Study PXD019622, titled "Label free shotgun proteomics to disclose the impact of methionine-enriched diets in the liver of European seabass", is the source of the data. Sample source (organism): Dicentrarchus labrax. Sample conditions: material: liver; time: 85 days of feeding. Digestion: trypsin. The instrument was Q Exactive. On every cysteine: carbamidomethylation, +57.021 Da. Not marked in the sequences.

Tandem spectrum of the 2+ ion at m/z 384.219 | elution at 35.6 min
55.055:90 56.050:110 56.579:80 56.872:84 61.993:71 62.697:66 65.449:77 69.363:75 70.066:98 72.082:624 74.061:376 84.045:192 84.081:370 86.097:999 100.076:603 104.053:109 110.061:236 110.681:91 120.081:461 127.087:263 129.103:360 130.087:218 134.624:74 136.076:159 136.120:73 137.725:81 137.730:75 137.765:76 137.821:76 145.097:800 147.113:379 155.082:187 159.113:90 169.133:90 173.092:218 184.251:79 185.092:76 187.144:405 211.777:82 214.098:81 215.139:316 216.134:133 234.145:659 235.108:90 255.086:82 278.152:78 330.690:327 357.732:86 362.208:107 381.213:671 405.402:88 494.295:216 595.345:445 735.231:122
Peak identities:
mz,ion
147.113,y1 +K
234.145,y2 +S
381.213,y3 +F
494.295,y4 +L
595.345,y5 +T
173.092,b2 +AT
129.103,y1-H2O
130.087,y1-NH3
216.134,y2-H2O
155.082,b2-H2O
145.097,a2
187.144,internal TL-CO
215.139,internal TL
235.108,internal FS
362.208,internal TLF
74.061,imm. T
84.081,imm. K-NH3
86.097,imm. L/I
120.081,imm. F
What it could be:
#1 ATTLFSK, very likely
Modified residues: none | Intensity explained: 61% | Observed mass: 766.423 Da